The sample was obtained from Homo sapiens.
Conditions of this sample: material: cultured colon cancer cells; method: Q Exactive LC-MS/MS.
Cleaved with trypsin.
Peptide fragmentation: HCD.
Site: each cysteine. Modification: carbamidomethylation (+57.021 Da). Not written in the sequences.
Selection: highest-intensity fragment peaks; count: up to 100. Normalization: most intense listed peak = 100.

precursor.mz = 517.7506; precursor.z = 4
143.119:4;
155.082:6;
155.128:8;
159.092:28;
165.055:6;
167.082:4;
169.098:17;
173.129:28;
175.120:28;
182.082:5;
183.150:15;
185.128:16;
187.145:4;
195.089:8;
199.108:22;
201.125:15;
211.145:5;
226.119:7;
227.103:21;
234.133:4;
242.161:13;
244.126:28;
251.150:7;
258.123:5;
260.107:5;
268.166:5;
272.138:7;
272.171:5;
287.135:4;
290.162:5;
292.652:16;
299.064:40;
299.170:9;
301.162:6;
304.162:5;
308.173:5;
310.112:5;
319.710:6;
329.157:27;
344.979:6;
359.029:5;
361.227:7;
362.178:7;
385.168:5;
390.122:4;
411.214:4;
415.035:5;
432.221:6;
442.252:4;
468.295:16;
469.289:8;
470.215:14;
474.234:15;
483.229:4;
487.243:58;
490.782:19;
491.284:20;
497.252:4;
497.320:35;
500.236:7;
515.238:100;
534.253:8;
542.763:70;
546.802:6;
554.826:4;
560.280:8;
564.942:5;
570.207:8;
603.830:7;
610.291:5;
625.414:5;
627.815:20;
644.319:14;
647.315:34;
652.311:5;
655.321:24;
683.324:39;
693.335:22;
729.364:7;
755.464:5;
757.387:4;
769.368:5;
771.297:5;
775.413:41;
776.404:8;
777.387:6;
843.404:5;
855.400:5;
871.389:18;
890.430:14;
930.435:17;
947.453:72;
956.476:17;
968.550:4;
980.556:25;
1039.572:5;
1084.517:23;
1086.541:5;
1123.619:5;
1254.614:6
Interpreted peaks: 159.092 W immonium, 169.098 internal PA, 175.120 y1, 195.089 internal HG, 251.150 internal IH, 258.123 b4++, 260.107 internal AMG, 272.138 b2, 287.135 y2-NH3, 301.162 a3, 304.162 y2, 308.173 internal GIH, 329.157 b3, 362.178 y9+++, 432.221 y3, 474.234 y8++, 487.243 a4, 515.238 b4, 534.253 y9-NH3++, 542.763 y9++, 560.280 y4, 627.815 y11++, 647.315 y5, 683.324 b6, 693.335 y12++, 757.387 y6-H2O, 775.413 y6, 777.387 y14++, 871.389 b8, 890.430 y7, 930.435 y8-NH3, 947.453 y8, 1084.517 y9, 1254.614 y11
Candidates:
#1 RDGWPAMGIHGDKSQQER, probability 0.99
Mods: none | Chemical formula: C86H134N30O28S | Theoretical neutral mass: 2066.9705 Da | Precursor error: +1.4 ppm | Matched intensity: 53% | Bond coverage: 15 of 17 | Source protein: Probable ATP-dependent RNA helicase DDX5 (DDX5, P17844) | Residues: 363-380 | Species: Homo sapiens | Order not shown by the fragments: R1-D2, P5-A6